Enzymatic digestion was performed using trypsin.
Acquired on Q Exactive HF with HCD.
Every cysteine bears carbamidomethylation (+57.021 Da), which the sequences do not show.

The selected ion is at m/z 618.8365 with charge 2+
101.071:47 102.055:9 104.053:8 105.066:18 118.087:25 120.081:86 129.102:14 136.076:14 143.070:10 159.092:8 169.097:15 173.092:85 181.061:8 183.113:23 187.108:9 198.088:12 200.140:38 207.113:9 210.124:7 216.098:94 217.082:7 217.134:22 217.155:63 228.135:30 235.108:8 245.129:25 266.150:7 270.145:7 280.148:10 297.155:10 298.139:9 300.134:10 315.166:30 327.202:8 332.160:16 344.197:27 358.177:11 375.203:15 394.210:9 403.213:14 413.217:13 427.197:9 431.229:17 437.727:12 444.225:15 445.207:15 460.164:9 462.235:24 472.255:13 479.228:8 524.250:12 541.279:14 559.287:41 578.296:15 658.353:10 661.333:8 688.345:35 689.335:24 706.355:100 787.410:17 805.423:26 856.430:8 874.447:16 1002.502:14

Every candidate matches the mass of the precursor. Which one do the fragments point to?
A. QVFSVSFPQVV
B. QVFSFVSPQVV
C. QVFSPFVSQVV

Pick C, QVFSPFVSQVV.

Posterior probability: 99%
Annotated peaks:
- a(1), 101.071
- y(1), 118.087
- Imm-F, 120.081
- internal VS-H2O, 169.097
- internal VS, 187.108
- internal SQ-H2O, 198.088
- a(2), 200.140
- internal FS-CO, 207.113
- b(2)-H2O, 210.124
- internal SQ, 216.098
- internal PF-CO, 217.134
- y(2), 217.155
- b(2), 228.135
- internal FS, 235.108
- internal PF, 245.129
- internal VSQ-H2O, 297.155
- internal VSQ, 315.166
- y(3)-H2O, 327.202
- internal FSP, 332.160
- internal PFV, 344.197
- b(3)-NH3, 358.177
- b(3), 375.203
- internal VFSP, 431.229
- b(4)-H2O, 444.225
- b(4)-NH3, 445.207
- b(4), 462.235
- internal FSPF, 479.228
- b(5)-H2O, 541.279
- b(5), 559.287
- internal PFVSQV, 658.353
- b(6)-H2O, 688.345
- b(6)-NH3, 689.335
- b(6), 706.355
- b(7)-H2O, 787.410
- b(7), 805.423
- b(8)-H2O, 874.447
- b(9)-H2O, 1002.502